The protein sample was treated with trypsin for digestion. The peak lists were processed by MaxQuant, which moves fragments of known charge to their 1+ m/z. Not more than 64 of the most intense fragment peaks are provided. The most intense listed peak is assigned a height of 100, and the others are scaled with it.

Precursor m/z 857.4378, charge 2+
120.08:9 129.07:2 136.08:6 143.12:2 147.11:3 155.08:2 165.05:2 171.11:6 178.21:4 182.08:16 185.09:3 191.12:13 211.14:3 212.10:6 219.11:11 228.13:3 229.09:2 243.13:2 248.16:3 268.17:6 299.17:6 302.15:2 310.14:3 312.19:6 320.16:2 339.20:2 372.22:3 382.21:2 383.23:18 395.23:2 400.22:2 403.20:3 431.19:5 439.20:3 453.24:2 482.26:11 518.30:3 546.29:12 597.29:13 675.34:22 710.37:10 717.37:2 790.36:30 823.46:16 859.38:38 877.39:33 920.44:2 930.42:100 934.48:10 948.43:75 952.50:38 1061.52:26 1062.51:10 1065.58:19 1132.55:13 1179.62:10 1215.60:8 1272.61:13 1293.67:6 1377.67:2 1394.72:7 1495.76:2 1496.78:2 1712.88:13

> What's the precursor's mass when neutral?
Multiplying (m/z − 1.00728) by 2 gives a neutral mass of 1712.861 Da.

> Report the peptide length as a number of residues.
15 residues long.

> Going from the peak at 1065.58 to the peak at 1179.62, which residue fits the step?
The peaks are 114.04 apart, matching asparagine (N) with residue mass 114.04.

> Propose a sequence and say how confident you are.
AFTTNNIELLDSFTK
Certainty: 0.99

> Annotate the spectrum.
120.08 immonium F
147.11 y1
191.12 a2
219.11 b2
248.16 y2
302.15 b3-18
320.16 b3
395.23 y3
403.20 b4-18
431.19 int(TTNN)
482.26 y4
597.29 y5
710.37 y6
823.46 y7
934.48 y8-18
952.50 y8
1065.58 y9
1179.62 y10
1215.60 b11-17
1293.67 y11
1394.72 y12
1495.76 y13

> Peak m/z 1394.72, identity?
Ion: y12. m/z: 1394.72. Corresponds to the last 12 residues (TNNIELLDSFTK), charge 1+.

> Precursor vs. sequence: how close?
The deviation from the calculated m/z of 857.4383 is -0.6 ppm.